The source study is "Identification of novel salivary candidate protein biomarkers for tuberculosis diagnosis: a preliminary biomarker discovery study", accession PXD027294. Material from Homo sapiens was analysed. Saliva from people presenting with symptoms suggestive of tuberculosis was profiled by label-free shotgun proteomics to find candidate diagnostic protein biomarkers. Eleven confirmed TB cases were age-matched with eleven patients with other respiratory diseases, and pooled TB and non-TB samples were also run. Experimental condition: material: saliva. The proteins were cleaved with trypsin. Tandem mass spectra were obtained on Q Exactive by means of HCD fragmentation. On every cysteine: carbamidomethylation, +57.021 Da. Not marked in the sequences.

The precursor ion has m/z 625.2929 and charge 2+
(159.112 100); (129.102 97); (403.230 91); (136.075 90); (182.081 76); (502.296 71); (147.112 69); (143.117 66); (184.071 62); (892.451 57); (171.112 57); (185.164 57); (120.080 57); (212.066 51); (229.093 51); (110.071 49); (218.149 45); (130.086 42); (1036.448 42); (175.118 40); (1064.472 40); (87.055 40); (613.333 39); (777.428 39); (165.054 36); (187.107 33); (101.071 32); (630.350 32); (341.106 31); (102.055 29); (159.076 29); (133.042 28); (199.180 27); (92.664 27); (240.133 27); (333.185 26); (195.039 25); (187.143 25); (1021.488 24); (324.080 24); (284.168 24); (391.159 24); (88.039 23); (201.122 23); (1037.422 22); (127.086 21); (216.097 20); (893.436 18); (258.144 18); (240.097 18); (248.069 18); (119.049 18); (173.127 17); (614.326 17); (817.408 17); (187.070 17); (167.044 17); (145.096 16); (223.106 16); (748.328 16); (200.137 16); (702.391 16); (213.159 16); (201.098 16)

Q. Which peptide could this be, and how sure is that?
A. NNEDFQVGQAK (confident)

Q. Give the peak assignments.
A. [(147.11, "y1"), (218.15, "y2"), (403.23, "y4"), (502.30, "y5"), (630.35, "y6"), (777.43, "y7"), (892.45, "y8"), (1021.49, "y9"), (229.09, "b2"), (129.10, "y1-H2O"), (130.09, "y1-NH3"), (200.14, "y2-H2O"), (201.12, "y2-NH3"), (613.33, "y6-NH3"), (212.07, "b2-NH3"), (341.11, "b3-NH3"), (87.06, "a1"), (201.10, "a2"), (391.16, "DFQ internal"), (88.04, "immonium D"), (101.07, "immonium Q"), (102.06, "immonium E"), (120.08, "immonium F")]

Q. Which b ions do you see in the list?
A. b2.

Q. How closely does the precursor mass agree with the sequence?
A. Using the theoretical m/z of 625.2940, one obtains an error of -1.8 ppm.

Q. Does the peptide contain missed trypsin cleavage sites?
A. Missed cleavages: none.